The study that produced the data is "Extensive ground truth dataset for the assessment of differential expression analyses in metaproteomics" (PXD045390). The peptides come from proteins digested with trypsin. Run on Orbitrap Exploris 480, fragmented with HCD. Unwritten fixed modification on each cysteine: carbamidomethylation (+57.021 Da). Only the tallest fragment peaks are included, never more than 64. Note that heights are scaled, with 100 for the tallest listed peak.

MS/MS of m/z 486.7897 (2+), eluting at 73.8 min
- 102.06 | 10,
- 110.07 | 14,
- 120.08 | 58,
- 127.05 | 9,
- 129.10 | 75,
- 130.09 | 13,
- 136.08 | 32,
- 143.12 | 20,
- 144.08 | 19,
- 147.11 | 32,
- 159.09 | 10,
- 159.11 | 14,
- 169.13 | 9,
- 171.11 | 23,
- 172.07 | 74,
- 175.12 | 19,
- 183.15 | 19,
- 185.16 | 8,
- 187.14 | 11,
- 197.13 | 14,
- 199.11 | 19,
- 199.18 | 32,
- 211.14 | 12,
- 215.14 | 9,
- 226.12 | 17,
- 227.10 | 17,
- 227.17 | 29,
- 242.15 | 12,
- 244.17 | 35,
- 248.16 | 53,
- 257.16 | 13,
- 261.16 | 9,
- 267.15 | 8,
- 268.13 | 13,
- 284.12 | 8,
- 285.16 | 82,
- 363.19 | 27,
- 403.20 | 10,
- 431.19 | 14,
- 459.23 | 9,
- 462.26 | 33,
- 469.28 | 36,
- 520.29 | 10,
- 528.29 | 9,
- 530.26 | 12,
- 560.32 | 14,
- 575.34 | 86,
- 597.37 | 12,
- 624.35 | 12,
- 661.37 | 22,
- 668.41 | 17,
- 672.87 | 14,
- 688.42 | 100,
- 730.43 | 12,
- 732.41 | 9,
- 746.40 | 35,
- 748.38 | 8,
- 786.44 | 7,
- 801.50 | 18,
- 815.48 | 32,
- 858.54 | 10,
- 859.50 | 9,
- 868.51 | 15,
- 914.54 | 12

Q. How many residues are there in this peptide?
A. 9 residues long.

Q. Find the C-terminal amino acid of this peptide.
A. K, that is, lysine.

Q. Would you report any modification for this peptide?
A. No modifications to list.

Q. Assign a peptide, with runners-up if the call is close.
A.
#1 NGLILVDTK - firm, 99%

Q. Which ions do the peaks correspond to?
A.
| m/z | ion |
|---|---|
| 147.11 | y1 +K |
| 248.16 | y2 +T |
| 363.19 | y3 +D |
| 462.26 | y4 +V |
| 575.34 | y5 +L |
| 688.42 | y6 +I |
| 801.50 | y7 +L |
| 172.07 | b2 +NG |
| 285.16 | b3 +L |
| 129.10 | y1-H2O |
| 130.09 | y1-NH3 |
| 267.15 | b3-H2O |
| 268.13 | b3-NH3 |
| 144.08 | a2 |
| 257.16 | a3 |

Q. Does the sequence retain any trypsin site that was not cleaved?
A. Missed sites: 0.